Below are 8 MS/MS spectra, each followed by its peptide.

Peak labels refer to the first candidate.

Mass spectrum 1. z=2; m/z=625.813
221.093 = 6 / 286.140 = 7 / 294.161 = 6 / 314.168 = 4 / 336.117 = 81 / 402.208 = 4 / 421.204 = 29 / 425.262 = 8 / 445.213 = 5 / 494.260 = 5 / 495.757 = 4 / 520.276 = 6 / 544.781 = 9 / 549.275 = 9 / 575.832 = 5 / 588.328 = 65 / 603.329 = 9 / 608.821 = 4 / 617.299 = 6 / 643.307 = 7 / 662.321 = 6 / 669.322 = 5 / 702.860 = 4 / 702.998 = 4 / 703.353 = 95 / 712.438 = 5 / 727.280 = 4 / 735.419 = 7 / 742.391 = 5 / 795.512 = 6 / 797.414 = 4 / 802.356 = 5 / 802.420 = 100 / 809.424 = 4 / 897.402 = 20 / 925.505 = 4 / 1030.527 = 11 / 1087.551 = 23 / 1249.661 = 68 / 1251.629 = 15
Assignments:
y3 425.26
y4 588.33
y5 703.35
y6 802.42
y8 1030.53
y9 1087.55
b2 221.09
b3 336.12
parent-NH3++ 617.30
internal-GDL 286.14
Candidates:
* YGDLVDYLHR | confident
Formula: C57H83N15O17 | Matched intensity: 60% | Cleavages seen: 7 of 9 | Measured neutral mass: 1249.611 Da

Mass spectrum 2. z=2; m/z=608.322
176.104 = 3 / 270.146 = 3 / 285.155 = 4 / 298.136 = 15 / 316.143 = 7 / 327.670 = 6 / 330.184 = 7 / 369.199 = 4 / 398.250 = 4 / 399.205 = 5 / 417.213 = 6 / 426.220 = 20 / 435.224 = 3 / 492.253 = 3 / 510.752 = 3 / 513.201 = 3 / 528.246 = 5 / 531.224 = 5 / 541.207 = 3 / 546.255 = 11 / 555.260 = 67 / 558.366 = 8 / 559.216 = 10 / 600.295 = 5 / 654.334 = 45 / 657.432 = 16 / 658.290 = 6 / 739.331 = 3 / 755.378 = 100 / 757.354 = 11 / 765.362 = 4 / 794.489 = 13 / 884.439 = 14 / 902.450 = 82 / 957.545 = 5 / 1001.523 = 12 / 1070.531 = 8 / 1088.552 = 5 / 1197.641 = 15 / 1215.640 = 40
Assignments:
y5 558.37
y6 657.43
y7 794.49
y8 957.55
b4 559.22
b5 658.29
b6 757.35
b4-H2O 541.21
b6-H2O 739.33
a4 531.22
parent 1215.64
Candidates:
* EEYHVVIQAK | fairly confident
Formula: C55H86N14O17 | Matched intensity: 20% | Cleavages seen: 5 of 9 | Measured neutral mass: 1214.629 Da

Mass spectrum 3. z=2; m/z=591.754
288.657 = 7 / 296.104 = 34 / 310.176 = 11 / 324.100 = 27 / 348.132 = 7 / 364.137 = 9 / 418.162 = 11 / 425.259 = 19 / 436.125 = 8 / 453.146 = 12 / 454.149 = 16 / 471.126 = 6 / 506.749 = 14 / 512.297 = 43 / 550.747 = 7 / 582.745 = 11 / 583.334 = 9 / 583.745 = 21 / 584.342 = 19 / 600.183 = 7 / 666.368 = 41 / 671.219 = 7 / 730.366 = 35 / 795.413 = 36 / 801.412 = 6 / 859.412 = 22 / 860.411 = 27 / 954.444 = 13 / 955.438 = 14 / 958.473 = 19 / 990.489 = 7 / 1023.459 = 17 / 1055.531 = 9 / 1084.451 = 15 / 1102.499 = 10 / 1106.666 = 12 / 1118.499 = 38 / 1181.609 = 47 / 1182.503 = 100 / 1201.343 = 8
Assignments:
y3 425.26
y4 512.30
y5 583.33
y6 730.37
y7 859.41
b2 324.10
b3 453.15
b4 600.18
b5 671.22
y6-CH4SO 666.37
y7-CH4SO 795.41
y8-CH4SO 958.47
a2 296.10
parent 1182.50
Candidates:
* C[Carbamidomethyl]YEM[Oxidation]ASHLR | confident
Formula: C48H75N15O16S2 | Matched intensity: 53% | Cleavages seen: 5 of 8 | Measured neutral mass: 1181.493 Da

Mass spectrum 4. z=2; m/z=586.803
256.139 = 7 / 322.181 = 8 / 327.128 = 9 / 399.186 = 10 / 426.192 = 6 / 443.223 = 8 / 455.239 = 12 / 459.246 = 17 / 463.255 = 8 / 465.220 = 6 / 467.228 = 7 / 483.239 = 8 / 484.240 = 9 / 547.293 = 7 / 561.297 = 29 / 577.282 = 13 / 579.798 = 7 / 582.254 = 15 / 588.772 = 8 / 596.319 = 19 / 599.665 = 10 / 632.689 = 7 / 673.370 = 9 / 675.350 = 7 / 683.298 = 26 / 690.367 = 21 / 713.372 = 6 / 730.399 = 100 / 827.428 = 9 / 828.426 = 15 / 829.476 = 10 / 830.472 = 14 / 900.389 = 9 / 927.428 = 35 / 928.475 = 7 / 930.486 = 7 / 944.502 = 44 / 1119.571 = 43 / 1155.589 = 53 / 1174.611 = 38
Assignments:
y5 577.28
y6 690.37
y7 827.43
y8 928.48
b4 483.24
b5 596.32
b8 927.43
Candidates:
* LMTHLDTDVK | confident
Formula: C50H85N13O17S | Matched intensity: 16% | Cleavages seen: 5 of 9 | Measured neutral mass: 1171.591 Da

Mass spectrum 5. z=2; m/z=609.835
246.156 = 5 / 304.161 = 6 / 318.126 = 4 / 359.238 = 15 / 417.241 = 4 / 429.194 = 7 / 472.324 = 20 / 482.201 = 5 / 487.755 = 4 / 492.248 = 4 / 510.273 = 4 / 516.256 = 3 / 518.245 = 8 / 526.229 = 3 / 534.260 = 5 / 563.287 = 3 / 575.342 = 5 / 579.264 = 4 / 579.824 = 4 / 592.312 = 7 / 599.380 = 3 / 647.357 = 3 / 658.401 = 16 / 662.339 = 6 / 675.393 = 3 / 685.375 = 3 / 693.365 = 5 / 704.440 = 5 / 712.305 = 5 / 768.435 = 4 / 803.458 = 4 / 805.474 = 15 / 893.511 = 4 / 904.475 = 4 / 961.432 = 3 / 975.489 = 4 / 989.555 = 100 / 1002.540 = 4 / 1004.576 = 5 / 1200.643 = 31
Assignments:
y2 246.16
y3 359.24
y4 472.32
y5 658.40
y6 805.47
y8 989.56
Candidates:
* QTPSFWILAR | confident
Formula: C58H87N15O14 | Matched intensity: 50% | Cleavages seen: 6 of 9 | Measured neutral mass: 1217.655 Da

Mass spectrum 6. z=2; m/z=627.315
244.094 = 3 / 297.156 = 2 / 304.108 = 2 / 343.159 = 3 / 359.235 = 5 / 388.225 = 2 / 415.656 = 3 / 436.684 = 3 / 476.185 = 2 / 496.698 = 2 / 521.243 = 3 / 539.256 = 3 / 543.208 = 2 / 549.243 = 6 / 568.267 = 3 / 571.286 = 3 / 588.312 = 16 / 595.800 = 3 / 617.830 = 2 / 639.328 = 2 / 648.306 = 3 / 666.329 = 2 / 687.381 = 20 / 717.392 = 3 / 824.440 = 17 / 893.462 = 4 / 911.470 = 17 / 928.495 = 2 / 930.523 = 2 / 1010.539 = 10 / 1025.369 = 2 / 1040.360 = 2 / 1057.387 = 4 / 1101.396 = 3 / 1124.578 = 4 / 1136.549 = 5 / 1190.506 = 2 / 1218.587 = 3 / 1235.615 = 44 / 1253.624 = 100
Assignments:
y5 588.31
y6 687.38
y7 824.44
y8 911.47
y9 1010.54
y10 1124.58
b2 244.09
b3 343.16
b6 666.33
y5-NH3 571.29
y8-H2O 893.46
b5-H2O 549.24
b6-H2O 648.31
parent 1253.62
Candidates:
* ENVSHVNDLAR | confident
Formula: C51H84N18O19 | Matched intensity: 66% | Cleavages seen: 6 of 10 | Measured neutral mass: 1252.615 Da

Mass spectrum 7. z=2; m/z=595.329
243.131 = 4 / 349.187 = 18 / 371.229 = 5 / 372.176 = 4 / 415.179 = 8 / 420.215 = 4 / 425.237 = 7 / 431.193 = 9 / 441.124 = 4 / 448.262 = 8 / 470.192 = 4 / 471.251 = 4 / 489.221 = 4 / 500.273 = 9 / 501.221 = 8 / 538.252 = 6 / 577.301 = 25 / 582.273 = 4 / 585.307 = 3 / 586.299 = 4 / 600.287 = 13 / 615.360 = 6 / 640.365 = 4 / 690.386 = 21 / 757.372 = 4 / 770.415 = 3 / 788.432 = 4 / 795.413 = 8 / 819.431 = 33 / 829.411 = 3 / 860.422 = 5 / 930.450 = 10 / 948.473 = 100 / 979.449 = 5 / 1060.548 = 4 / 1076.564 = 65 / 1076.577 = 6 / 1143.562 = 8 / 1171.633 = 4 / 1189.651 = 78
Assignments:
y3 349.19
y4 448.26
y5 577.30
y6 690.39
y7 819.43
y8 948.47
y9 1076.56
b3 371.23
b4 500.27
y8-H2O 930.45
parent 1189.65
internal-EEI 372.18
internal-EVMA 431.19
internal-EEIE 501.22
Candidates:
* LKEEIEVMAK | confident
Formula: C52H92N12O17S | Matched intensity: 75% | Cleavages seen: 7 of 9 | Measured neutral mass: 1188.643 Da

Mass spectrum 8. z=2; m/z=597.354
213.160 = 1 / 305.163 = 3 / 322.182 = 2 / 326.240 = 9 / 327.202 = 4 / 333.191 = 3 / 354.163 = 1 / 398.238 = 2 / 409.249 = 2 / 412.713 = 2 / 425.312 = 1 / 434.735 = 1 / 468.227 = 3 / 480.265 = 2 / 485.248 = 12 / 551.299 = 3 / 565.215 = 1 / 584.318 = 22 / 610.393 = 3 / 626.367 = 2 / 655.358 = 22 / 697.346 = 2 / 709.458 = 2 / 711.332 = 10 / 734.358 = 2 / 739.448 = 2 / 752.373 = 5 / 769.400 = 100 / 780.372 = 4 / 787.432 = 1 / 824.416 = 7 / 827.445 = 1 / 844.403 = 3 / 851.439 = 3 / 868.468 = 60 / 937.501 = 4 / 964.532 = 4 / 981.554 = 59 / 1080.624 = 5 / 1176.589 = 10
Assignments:
y3 485.25
y4 584.32
y5 655.36
y6 769.40
y7 868.47
y7++ 434.74
y8 981.55
y9 1080.62
b2 213.16
b3 326.24
b4 425.31
b6 610.39
b7 709.46
y2-NH3 305.16
y3-NH3 468.23
y6-NH3 752.37
y7-NH3 851.44
y8-NH3 964.53
internal-LVN 327.20
internal-LVNA 398.24
Candidates:
* LVLVNAVYFR | confident
Formula: C58H92N14O13 | Matched intensity: 84% | Cleavages seen: 7 of 9 | Measured neutral mass: 1192.693 Da

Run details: The sample was obtained from Homo sapiens. Tissue ground in liquid nitrogen, lysed in Triton X-100 buffer with protease inhibitors, acetone precipitated, trypsin digested, reduced and alkylated, desalted on Strata X SPE; Khib peptide enrichment for the modification analysis; timsTOF Pro LC-MS/MS. Protein digestion was performed with trypsin. These spectra were measured on timsTOF Pro. Multiply charged fragments may be listed at their singly charged m/z, since the data were charge-deconvoluted.